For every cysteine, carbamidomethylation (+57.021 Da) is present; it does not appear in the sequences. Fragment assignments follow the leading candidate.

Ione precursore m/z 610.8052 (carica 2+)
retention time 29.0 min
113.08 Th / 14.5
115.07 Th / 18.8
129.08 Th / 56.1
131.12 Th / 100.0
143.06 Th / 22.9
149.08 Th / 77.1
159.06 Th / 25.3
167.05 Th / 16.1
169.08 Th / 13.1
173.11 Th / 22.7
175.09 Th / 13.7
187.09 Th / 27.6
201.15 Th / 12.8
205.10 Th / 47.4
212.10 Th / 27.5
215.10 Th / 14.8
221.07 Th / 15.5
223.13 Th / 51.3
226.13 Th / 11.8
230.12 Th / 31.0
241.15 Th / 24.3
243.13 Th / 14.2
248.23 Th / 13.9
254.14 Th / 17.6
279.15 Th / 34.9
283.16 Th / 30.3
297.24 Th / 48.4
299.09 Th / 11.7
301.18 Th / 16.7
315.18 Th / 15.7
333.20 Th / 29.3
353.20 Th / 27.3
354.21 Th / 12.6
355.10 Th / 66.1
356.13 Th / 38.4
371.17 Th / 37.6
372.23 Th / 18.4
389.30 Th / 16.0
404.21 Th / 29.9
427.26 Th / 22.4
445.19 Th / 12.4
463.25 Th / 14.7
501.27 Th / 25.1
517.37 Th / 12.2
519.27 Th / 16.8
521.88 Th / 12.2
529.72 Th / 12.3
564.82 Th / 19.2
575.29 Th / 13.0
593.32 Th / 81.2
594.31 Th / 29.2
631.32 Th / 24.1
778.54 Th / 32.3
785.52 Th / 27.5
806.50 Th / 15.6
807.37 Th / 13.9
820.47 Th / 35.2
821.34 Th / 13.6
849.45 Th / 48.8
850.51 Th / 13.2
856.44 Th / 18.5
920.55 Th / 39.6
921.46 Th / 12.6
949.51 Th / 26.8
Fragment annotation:
mz,ion
175.09,y1 +R
333.20,y3 +SA
404.21,y4 +A
517.37,y5 +L
631.32,y6 +N
778.54,y7 +M(+15.99)
849.45,y8 +A
920.55,y9 +A
575.29,y12(2+) +ASA
143.06,b2 +AA
230.12,b3 +S
301.18,b4 +A
372.23,b5 +A
315.18,y3-H2O
212.10,b3-H2O
283.16,b4-H2O
115.07,a2
850.51,y8 M+1
921.46,y9 M+1
Leading candidate: AASAAAM(+15.99)NLASAR
Estimated confidence: 99%
Mass error: -1.7 ppm
Bond coverage: 11 of 12
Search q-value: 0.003
Source protein: Serine/arginine repetitive matrix protein 2 (Srrm2, Q8BTI8)
Residues: 2186-2198
Termini: one end was not made by the enzyme

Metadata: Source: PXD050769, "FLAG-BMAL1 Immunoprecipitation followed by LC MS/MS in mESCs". The sample comes from Mus musculus. Cleaved with trypsin. Acquisition: HCD on LTQ Orbitrap. Fragment masses are of low resolution, good to about 0.5 m/z.